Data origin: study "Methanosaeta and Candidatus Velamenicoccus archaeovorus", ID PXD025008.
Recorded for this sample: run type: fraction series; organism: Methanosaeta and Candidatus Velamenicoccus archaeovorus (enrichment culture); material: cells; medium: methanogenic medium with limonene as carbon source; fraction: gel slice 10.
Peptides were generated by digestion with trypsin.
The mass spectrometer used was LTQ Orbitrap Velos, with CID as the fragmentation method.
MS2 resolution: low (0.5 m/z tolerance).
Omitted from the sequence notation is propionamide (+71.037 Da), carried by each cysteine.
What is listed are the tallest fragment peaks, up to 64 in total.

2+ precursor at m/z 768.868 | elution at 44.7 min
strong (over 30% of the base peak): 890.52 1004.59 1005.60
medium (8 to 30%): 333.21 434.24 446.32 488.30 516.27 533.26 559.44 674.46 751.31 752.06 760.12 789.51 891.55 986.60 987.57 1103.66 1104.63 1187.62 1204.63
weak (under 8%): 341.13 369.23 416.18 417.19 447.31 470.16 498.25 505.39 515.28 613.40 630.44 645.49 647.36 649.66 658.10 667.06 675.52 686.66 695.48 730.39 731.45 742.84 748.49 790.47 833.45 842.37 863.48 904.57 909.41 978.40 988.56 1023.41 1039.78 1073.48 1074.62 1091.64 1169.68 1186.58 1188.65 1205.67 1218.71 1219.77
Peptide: FGNDVNTDDIISAR
Match probability: 99%
Mods: none | Elemental formula: C64H101N19O25 | Measured neutral mass: 1535.721 Da | Residues whose order the peaks leave open: G2-N3, S12-R14
Peaks accounted for: 333.21 -> y3, 416.18 -> b4-H2O, 434.24 -> b4, 446.32 -> y4, 447.31 -> y4 M+1, 505.39 -> a5, 515.28 -> b5-H2O, 516.27 -> b5-NH3, 533.26 -> b5, 559.44 -> y5, 630.44 -> b6-NH3, 647.36 -> b6, 674.46 -> y6, 675.52 -> y6 M+1, 695.48 -> y13^2, 730.39 -> b7-H2O, 731.45 -> b7-NH3, 748.49 -> b7, 760.12 -> precursor-H2O^2, 789.51 -> y7, 790.47 -> y7 M+1, 863.48 -> b8, 890.52 -> y8, 891.55 -> y8 M+1, 978.40 -> b9, 986.60 -> y9-H2O, 987.57 -> y9-NH3, 988.56 -> y9-NH3 M+1, 1004.59 -> y9, 1005.60 -> y9 M+1, 1073.48 -> b10-H2O, 1091.64 -> b10, 1103.66 -> y10, 1104.63 -> y10 M+1, 1186.58 -> b11-H2O, 1187.62 -> b11-NH3, 1188.65 -> b11-NH3 M+1, 1204.63 -> b11, 1205.67 -> b11 M+1, 1218.71 -> y11, 1219.77 -> y11 M+1